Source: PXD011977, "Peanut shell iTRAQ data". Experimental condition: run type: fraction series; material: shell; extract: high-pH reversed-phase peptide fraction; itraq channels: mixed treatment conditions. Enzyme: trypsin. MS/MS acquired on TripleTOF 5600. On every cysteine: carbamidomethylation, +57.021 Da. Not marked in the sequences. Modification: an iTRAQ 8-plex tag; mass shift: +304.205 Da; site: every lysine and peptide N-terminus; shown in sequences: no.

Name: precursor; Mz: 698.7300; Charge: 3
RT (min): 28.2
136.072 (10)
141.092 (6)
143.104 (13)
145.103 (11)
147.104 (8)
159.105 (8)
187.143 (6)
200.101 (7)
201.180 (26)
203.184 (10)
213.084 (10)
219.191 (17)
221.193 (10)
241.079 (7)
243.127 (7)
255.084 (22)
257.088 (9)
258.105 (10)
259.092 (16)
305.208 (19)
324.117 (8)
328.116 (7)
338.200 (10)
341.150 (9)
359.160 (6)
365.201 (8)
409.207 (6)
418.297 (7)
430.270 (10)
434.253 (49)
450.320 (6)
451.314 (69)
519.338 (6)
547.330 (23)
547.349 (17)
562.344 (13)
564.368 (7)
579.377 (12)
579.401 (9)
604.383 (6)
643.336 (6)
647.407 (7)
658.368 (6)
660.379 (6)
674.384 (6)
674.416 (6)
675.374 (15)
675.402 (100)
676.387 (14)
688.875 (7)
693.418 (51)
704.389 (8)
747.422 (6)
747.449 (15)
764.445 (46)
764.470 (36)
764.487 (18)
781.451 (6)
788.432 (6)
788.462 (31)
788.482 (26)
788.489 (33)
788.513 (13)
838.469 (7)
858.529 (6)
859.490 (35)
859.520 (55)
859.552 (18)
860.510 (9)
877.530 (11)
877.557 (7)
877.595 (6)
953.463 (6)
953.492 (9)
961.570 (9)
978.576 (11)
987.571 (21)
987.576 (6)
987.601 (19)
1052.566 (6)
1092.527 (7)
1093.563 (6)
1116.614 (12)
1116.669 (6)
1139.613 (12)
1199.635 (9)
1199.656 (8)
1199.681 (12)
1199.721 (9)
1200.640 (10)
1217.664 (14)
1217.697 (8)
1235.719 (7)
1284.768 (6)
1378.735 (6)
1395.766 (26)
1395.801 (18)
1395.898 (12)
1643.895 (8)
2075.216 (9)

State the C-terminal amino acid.
Lysine [K].

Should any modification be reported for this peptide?
Negative.

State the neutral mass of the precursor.
The neutral mass is 2093.168 Da, from (m/z − 1.00728) × 3.

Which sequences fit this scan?
ELQLAQETIANQK (99%)

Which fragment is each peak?
internal-AQ 200.101, b1 434.253, y1 451.314, a2 519.338, b2 547.330, y2-NH3 562.344, y2 579.377, a3 647.407, b3-NH3 658.368, b3 675.402, y3-NH3 676.387, y3 693.418, y4-NH3 747.422, y4 764.445, b4 788.482, b5 859.520, y5-NH3 860.510, y5 877.530, y6-NH3 961.570, y6 978.576, b6 987.576, b7 1116.614, b8-H2O 1199.656, b8-NH3 1200.640, b8 1217.664, b12 1643.895

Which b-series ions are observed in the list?
b1, b2, b3, b4, b5, b6, b7, b8 and b12.

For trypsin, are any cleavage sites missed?
No missed cleavages.

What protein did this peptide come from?
WIT1/2 N-terminal helical bundle domain-containing protein (Ahy_A03g016214, A0A445E2K3), residues 1212 to 1224 (not unique: other genes encoding it, 1).

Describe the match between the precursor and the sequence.
Expected m/z 698.7387; deviation -12.4 ppm.